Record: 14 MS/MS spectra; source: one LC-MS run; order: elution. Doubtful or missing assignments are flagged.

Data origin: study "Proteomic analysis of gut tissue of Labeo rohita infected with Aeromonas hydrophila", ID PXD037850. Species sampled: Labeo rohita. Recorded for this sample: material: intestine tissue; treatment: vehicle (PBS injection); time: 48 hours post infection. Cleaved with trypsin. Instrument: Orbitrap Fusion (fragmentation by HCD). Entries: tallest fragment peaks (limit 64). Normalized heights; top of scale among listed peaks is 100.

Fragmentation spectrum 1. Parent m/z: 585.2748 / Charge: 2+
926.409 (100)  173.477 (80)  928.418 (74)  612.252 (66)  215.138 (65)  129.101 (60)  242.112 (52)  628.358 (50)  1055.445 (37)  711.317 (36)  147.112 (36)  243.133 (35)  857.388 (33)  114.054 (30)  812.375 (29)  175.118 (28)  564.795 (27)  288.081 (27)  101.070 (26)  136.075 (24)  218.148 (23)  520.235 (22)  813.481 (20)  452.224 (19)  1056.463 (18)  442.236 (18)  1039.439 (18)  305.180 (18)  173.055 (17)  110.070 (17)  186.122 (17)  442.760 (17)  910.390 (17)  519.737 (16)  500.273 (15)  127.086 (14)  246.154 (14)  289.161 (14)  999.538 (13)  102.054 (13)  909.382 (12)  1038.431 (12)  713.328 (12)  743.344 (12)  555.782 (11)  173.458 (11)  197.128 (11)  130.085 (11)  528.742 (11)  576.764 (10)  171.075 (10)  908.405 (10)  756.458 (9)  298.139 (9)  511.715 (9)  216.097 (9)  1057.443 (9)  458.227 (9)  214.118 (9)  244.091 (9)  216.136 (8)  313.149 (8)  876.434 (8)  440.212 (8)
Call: IENTVC(cam)YNR selected as M+1
Chance of being right: 0.99
Fragment matches: 926.409 = y7, 612.252 = y4, 215.138 = a2, 1055.445 = y8, 711.317 = y5, 243.133 = b2, 812.375 = y6, 175.118 = y1, 136.075 = immonium Y, 452.224 = y3, 1039.439 = y8-17 isotope, 910.390 = y7-17 isotope, 289.161 = y2, 102.054 = immonium E, 909.382 = y7-17, 1038.431 = y8-17, 908.405 = y7-18, 458.227 = b4, 440.212 = b4-18

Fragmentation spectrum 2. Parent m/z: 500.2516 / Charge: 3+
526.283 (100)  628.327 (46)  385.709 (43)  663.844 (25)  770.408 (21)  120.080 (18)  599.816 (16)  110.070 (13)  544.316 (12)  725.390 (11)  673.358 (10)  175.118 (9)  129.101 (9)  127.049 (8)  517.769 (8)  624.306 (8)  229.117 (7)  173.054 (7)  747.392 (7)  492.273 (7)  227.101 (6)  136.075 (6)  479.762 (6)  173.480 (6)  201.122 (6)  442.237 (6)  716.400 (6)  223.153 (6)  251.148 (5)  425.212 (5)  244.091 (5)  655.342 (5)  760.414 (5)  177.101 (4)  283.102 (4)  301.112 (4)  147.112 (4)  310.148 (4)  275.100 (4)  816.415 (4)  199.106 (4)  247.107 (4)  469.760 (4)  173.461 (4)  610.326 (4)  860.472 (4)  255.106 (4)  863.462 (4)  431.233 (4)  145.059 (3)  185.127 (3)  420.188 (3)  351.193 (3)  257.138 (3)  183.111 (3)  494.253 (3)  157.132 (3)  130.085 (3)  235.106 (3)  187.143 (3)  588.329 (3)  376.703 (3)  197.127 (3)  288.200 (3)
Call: GDAGFP(ox)GRP(ox)GIP(ox)GPR
Chance of being right: 0.70
Fragment matches: 526.283 = y10^2, 628.327 = y12^2, 663.844 = y13^2, 120.080 = immonium F, 599.816 = y11^2, 725.390 = y7, 175.118 = y1, 517.769 = y10-17^2, 173.054 = b2, 442.237 = y4, 425.212 = y4-17, 244.091 = b3, 283.102 = b4-18, 301.112 = b4, 469.760 = y9^2, 610.326 = internal P(ox)GRP(ox)GI, 145.059 = a2

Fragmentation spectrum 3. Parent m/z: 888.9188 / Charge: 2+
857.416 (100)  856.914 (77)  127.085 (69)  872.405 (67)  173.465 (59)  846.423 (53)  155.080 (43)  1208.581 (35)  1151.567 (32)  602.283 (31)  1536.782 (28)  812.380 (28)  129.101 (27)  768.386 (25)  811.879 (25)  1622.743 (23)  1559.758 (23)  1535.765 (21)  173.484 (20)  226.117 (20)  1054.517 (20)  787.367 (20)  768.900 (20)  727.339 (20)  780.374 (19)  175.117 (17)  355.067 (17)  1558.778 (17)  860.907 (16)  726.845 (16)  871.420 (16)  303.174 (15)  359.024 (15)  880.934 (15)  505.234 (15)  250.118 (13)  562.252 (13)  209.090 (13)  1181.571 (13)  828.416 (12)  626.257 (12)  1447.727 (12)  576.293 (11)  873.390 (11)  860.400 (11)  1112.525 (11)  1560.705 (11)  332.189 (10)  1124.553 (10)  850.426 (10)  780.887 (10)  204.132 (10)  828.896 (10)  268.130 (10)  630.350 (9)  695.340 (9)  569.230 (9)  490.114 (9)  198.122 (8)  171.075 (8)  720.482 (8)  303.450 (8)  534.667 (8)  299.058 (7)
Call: GPP(ox)GPM(ox)GPPGLGGAP(ox)GEAGR
Chance of being right: 0.60
Other possibilities: GPP(ox)GP(ox)MGPPGLGGAP(ox)GEAGR, probability 0.15
Positional isomers that this scan does not fully resolve.
Fragment matches for the first candidate: 857.416 = prec-64^2 isotope, 856.914 = prec-64^2, 127.085 = a2, 155.080 = b2, 1208.581 = y14, 1151.567 = y13, 602.283 = y6, 812.380 = y18^2 isotope, 811.879 = y18^2, 1622.743 = y18, 1054.517 = y12, 787.367 = y9, 175.117 = y1, 860.907 = y19^2 isotope, 726.845 = y16^2, 303.174 = y3, 505.234 = b6-64, 250.118 = b3-18, 626.257 = b7, 576.293 = y13^2, 860.400 = y19^2, 268.130 = b3, 569.230 = b6

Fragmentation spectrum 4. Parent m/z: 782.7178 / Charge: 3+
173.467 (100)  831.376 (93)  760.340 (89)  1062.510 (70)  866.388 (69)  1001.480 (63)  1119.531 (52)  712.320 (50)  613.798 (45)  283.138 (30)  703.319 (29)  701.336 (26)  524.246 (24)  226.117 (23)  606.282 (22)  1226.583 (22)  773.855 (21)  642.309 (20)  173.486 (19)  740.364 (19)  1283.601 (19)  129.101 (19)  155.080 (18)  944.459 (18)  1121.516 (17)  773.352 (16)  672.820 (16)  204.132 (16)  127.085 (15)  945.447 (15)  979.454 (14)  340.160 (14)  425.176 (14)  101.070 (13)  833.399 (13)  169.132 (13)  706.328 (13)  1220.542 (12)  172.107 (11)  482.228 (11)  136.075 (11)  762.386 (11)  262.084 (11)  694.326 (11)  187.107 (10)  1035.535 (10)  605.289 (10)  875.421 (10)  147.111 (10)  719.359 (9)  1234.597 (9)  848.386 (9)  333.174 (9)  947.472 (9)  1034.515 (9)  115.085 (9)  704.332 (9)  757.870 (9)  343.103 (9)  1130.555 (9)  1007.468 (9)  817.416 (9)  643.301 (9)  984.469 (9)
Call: GDAGPKGEPGPVGPQGLAGPSGEEGK selected as M+1
Chance of being right: 0.99
Fragment matches: 831.376 = y9, 760.340 = y8, 1062.510 = b12, 866.388 = b10, 1001.480 = y11, 1119.531 = b13, 712.320 = b8, 613.798 = y13^2, 283.138 = b7-18^2, 703.319 = y7, 701.336 = b16^2, 226.117 = internal PQ, 1226.583 = y13, 642.309 = y14^2, 740.364 = y16^2, 1283.601 = y14, 129.101 = y1-18, 155.080 = internal GP, 944.459 = y10, 672.820 = b15^2, 204.132 = y2, 127.085 = internal GP-28, 340.160 = internal GPQG, 101.070 = immonium Q, 482.228 = b11^2, 187.107 = y2-17, 605.289 = y13-17^2, 147.111 = y1, 848.386 = b10-18, 333.174 = y3, 1034.515 = a12, 757.870 = b17^2

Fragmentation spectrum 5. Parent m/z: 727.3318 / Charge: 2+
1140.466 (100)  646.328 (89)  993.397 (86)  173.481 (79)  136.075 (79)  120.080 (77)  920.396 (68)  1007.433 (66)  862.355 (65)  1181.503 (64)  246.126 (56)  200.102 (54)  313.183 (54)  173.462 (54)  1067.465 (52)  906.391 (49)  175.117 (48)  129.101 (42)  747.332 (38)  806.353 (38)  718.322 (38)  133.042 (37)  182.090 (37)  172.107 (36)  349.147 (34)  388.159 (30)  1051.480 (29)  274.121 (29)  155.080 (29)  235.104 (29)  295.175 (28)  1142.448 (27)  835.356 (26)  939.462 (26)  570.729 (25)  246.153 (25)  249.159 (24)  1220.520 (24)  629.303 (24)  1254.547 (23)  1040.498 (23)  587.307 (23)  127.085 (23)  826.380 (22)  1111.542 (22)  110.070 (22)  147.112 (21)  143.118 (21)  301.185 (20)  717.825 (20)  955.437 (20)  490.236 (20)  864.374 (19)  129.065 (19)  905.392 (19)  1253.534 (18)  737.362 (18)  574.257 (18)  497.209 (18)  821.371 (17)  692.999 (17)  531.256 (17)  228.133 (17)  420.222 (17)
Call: QAIFMDC(cam)GFHAR selected as M+1
Chance of being right: 0.99
Fragment matches: 1140.466 = y9, 993.397 = y8, 120.080 = immonium F, 862.355 = y7, 200.102 = b2, 313.183 = b3, 175.117 = y1, 747.332 = y6, 718.322 = prec-17^2, 133.042 = immonium C(cam), 182.090 = b2-18, 172.107 = a2, 295.175 = b3-18, 570.729 = y9^2, 246.153 = y2, 1254.547 = y10 isotope, 587.307 = y5, 110.070 = immonium H, 717.825 = prec-18^2, 1253.534 = y10, 574.257 = b5-17, 497.209 = y8^2

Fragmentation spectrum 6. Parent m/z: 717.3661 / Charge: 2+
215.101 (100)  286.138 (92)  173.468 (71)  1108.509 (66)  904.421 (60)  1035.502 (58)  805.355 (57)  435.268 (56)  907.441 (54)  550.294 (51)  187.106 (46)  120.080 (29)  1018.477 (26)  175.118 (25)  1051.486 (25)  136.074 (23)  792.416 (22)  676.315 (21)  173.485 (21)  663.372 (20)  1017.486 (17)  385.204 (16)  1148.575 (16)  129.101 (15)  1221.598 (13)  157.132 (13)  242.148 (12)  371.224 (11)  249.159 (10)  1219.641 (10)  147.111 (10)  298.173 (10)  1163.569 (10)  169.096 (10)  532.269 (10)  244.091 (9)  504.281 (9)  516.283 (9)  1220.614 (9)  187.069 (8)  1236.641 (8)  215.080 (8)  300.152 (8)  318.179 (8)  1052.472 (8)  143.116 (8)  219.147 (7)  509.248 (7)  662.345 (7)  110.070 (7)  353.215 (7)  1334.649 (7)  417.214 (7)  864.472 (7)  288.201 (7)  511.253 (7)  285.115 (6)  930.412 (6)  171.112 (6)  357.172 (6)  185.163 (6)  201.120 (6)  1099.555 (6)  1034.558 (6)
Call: VDALQDEIN(deam)FLR
Chance of being right: 0.99
Fragment matches: 215.101 = b2, 286.138 = b3, 1035.502 = y8, 435.268 = y3, 907.441 = y7, 550.294 = y4, 187.106 = a2, 120.080 = immonium F, 1018.477 = y8-17, 175.118 = y1, 792.416 = y6, 663.372 = y5, 1017.486 = y8-18, 1148.575 = y9, 242.148 = internal LQ, 244.091 = internal QD, 187.069 = internal DA, 300.152 = internal DAL, 509.248 = y8-18^2, 1334.649 = y11, 288.201 = y2, 357.172 = internal LQD

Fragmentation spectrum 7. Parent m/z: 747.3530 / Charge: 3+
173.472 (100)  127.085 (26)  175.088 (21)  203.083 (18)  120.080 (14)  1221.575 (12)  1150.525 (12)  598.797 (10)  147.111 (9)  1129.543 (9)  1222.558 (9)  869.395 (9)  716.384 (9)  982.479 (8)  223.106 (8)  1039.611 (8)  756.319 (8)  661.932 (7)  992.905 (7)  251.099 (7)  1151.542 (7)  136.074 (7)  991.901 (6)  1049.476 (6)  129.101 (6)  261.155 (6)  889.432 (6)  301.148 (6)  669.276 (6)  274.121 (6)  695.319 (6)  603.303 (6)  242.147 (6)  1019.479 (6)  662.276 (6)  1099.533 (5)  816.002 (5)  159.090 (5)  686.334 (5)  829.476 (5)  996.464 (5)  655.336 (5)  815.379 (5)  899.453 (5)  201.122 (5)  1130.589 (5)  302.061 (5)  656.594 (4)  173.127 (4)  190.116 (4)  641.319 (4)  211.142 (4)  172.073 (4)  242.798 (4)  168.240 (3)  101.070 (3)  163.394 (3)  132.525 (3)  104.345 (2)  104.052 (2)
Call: AMASTWEQLATSFEHSDSIK selected as M+1
Chance of being right: 0.90
Fragment matches: 175.088 = a2, 203.083 = b2, 120.080 = immonium F, 1221.575 = y11, 1150.525 = y10, 147.111 = y1, 1049.476 = y9, 129.101 = y1-18, 889.432 = y15^2, 274.121 = b3, 159.090 = immonium W, 686.334 = y6, 815.379 = y7, 101.070 = immonium Q, 104.052 = immonium M

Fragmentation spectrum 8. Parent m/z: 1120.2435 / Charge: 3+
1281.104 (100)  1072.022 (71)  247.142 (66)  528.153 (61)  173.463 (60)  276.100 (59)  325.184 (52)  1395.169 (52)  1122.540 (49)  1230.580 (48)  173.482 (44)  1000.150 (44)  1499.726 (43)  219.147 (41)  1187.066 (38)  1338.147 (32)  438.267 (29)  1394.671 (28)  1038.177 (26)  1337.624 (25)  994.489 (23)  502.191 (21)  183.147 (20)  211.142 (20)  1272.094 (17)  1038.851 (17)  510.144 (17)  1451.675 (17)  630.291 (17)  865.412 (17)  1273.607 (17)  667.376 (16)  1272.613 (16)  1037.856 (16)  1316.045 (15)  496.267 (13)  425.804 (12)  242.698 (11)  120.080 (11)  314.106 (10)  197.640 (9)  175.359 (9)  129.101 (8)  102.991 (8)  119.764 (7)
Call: FVLPLNITSETPLEQNLNTRPDSTATAVC(cam)R selected as M+1
Chance of being right: 0.90
Fragment matches: 1281.104 = y23^2, 1072.022 = y19^2, 247.142 = b2, 325.184 = internal PLN, 1395.169 = y25^2 isotope, 1122.540 = y20^2, 1230.580 = y22^2, 1499.726 = y27^2, 219.147 = a2, 1187.066 = y21^2, 438.267 = internal LPLN, 1394.671 = y25^2, 183.147 = internal LP-28, 211.142 = internal LP, 1272.094 = y23-18^2, 865.412 = y8, 667.376 = b6-17, 1037.856 = y28^3, 120.080 = immonium F

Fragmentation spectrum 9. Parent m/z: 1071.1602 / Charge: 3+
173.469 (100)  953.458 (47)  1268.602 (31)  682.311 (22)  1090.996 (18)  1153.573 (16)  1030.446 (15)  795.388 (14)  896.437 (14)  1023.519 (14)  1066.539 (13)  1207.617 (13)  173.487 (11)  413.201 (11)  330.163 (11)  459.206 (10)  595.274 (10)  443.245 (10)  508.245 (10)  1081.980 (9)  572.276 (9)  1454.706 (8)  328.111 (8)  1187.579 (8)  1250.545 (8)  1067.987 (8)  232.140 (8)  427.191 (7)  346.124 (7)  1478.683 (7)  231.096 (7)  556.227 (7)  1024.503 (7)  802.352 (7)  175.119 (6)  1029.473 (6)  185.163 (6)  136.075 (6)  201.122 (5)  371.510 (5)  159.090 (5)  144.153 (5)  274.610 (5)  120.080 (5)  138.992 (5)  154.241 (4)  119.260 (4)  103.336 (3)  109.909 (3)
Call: ETDILDDDLPNSQEGNSVDSLGTLSSFEGR selected as M+1
Chance of being right: 0.99
Fragment matches: 953.458 = y9, 1268.602 = y12, 682.311 = y6, 1090.996 = y21^2, 1153.573 = y11, 1030.446 = b9, 795.388 = y7, 896.437 = y8, 1066.539 = y10, 330.163 = internal TDI, 459.206 = b4, 595.274 = y5, 443.245 = internal TDIL, 508.245 = y4, 1081.980 = y21-18^2, 1454.706 = y14, 328.111 = b3-18, 232.140 = y2, 427.191 = internal PNSQ, 346.124 = b3, 231.096 = b2, 802.352 = b7, 175.119 = y1, 201.122 = internal SL, 120.080 = immonium F

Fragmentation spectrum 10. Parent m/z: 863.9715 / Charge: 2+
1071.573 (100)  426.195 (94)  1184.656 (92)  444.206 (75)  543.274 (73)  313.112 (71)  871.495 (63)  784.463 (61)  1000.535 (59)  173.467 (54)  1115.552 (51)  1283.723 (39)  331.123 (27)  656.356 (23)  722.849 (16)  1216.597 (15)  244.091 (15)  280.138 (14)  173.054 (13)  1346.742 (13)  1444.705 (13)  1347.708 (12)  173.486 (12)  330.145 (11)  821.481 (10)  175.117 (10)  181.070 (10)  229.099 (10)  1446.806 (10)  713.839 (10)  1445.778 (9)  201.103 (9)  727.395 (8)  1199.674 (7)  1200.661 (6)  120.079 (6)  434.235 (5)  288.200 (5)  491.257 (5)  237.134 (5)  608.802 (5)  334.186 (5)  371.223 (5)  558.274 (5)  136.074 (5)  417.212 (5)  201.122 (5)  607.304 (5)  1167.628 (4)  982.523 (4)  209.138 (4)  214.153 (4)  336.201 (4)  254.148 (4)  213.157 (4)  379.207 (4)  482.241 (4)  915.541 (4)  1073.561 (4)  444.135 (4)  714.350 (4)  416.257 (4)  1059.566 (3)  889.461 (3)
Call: (carb)-EASLVIAESPSALQLR
Chance of being right: 0.90
Fragment matches: 1071.573 = y10, 426.195 = b4-18, 1184.656 = y11, 444.206 = b4, 543.274 = b5, 313.112 = b3-18, 871.495 = y8, 784.463 = y7, 1000.535 = y9, 1283.723 = y12, 331.123 = b3, 656.356 = b6, 244.091 = b2, 173.054 = b1, 175.117 = y1, 727.395 = b7, 288.200 = y2, 371.223 = internal ASLV, 201.122 = internal SL, 1167.628 = y11-17, 982.523 = y9-18, 213.157 = internal LV, 416.257 = y3

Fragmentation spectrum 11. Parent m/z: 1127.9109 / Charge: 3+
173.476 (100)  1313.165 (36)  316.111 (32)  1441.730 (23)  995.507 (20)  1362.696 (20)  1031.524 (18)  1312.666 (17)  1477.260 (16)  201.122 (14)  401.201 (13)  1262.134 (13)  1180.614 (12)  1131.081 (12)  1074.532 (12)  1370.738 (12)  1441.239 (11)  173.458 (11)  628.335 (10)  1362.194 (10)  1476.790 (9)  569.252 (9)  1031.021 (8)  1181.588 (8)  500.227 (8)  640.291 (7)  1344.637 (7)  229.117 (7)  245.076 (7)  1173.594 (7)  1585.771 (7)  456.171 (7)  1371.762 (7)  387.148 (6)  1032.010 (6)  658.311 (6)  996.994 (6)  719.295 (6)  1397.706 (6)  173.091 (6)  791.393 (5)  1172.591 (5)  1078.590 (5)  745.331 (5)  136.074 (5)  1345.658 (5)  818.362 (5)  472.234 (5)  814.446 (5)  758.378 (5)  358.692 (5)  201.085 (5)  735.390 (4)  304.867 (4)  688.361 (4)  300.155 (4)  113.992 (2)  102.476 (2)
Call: AEDIASAVTYVLSAPAHVQIGDVQMRPVEQVS selected as M+1
Chance of being right: 0.99
Fragment matches: 1313.165 = y24^2 isotope, 316.111 = b3, 1441.730 = y27^2 isotope, 995.507 = y18^2, 1362.696 = b26^2 isotope, 1031.524 = y19^2 isotope, 1312.666 = y24^2, 1262.134 = y23^2, 1180.614 = y22^2, 1131.081 = y21^2, 1074.532 = y20^2, 1441.239 = y27^2, 1362.194 = b26^2, 1476.790 = y28^2, 569.252 = b6-18, 1031.021 = y19^2, 500.227 = b5, 640.291 = b7-18, 1344.637 = y12, 1173.594 = y10 isotope, 1585.771 = y14, 658.311 = b7, 1397.706 = y26^2, 173.091 = a2, 1172.591 = y10, 136.074 = immonium Y, 472.234 = a5, 814.446 = y7, 201.085 = b2, 300.155 = internal DIA

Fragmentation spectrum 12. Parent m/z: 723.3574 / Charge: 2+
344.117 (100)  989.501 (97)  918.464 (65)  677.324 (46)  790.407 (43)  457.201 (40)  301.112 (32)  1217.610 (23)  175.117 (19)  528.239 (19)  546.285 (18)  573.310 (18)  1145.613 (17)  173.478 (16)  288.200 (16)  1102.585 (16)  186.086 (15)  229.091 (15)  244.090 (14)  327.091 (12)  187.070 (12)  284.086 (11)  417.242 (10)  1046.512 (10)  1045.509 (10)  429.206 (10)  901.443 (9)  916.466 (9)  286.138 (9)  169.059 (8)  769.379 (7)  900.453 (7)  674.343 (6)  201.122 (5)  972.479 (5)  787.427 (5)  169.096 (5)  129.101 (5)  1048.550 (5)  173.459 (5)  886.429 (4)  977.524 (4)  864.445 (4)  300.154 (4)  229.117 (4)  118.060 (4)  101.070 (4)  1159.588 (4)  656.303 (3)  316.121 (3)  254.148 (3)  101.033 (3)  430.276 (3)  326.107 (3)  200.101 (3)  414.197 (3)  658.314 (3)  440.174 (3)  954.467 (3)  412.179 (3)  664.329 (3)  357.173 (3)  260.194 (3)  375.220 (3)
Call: (carb)-GQDLAQIMEEIR
Chance of being right: 0.90
Fragment matches: 344.117 = b3, 989.501 = y8, 918.464 = y7, 677.324 = y5, 790.407 = y6, 457.201 = b4, 1217.610 = y10, 175.117 = y1, 528.239 = b5, 546.285 = y4, 288.200 = y2, 1102.585 = y9, 229.091 = b2, 244.090 = internal QD, 327.091 = b3-17, 417.242 = y3, 429.206 = a4, 901.443 = y7-17, 769.379 = b7, 900.453 = y7-18, 201.122 = internal DL-28, 972.479 = y8-17, 300.154 = internal DLA, 229.117 = internal DL, 101.070 = immonium Q, 316.121 = a3, 101.033 = b1, 326.107 = b3-18, 200.101 = internal AQ, 440.174 = b4-17, 664.329 = y11-18^2, 357.173 = internal QDL

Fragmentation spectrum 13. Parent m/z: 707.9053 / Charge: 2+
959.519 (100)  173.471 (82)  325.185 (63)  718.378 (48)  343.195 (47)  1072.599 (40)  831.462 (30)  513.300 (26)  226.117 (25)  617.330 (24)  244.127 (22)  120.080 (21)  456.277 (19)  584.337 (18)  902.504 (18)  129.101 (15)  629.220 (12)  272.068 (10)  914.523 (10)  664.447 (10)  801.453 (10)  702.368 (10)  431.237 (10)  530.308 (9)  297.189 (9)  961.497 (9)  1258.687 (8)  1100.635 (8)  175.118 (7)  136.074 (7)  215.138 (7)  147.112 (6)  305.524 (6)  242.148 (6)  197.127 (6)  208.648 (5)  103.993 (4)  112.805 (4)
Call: (carb)-LSVLGAITSVQQR
Chance of being right: 0.90
Fragment matches: 959.519 = y9, 325.185 = b3-18, 718.378 = y6, 343.195 = b3, 1072.599 = y10, 831.462 = y7, 513.300 = b5, 226.117 = b2-18, 617.330 = y5, 244.127 = b2, 456.277 = b4, 584.337 = b6, 902.504 = y8, 129.101 = a1, 431.237 = y3, 530.308 = y4, 1258.687 = y12, 175.118 = y1, 215.138 = internal IT, 242.148 = internal LGA, 197.127 = internal IT-18

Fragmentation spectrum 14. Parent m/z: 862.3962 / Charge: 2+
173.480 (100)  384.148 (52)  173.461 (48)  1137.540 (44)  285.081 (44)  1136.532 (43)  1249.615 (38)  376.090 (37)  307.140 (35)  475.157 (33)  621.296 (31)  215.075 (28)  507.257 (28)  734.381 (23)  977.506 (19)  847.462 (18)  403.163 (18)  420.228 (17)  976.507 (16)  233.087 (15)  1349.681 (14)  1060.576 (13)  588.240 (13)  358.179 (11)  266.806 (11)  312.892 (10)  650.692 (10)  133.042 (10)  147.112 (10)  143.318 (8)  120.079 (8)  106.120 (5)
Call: (carb)-DGC(cam)VLC(cam)ELINSLC(cam)K
Chance of being right: 0.85
Fragment matches: 1137.540 = y9 isotope, 1136.532 = y9, 1249.615 = y10, 376.090 = b3, 307.140 = y2, 475.157 = b4, 621.296 = y5, 507.257 = y4, 734.381 = y6, 977.506 = y8 isotope, 847.462 = y7, 403.163 = internal LC(cam)E, 420.228 = y3, 976.507 = y8, 588.240 = b5, 133.042 = immonium C(cam), 147.112 = y1